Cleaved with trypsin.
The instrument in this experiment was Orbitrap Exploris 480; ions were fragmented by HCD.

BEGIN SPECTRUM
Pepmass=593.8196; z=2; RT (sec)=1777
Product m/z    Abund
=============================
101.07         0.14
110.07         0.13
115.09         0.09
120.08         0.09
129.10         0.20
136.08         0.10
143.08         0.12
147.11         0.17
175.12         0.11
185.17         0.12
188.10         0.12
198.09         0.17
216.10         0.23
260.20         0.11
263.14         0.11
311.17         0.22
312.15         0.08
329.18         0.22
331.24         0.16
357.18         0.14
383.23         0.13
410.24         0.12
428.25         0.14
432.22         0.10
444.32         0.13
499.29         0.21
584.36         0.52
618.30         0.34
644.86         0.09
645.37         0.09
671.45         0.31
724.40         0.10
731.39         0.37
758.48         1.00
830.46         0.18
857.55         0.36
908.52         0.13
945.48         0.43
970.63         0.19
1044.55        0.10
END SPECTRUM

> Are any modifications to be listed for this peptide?
The answer is no.

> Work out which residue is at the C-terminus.
Residue: arginine (R).

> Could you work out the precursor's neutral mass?
From (m/z − 1.00728) × 2 we get 1185.625 Da.

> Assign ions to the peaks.
m/z 175.12: y1
m/z 432.22: y3
m/z 618.30: y4
m/z 731.39: y5
m/z 830.46: y6
m/z 945.48: y7
m/z 1044.55: y8
m/z 143.08: b2
m/z 357.18: b4
m/z 115.09: a2
m/z 101.07: imm Q

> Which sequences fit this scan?
#1 AAVDVLWQER | almost certain
Probable co-eluting peptide: QSLVSGAVLAIK, charge 2, m/z 593.37; its peaks: y1 147.11, b2 216.10, y2 260.20, b3 329.18, y3 331.24, b4 428.25, y4 444.32, y7 671.45, y8 758.48, y9 857.55, y10 970.63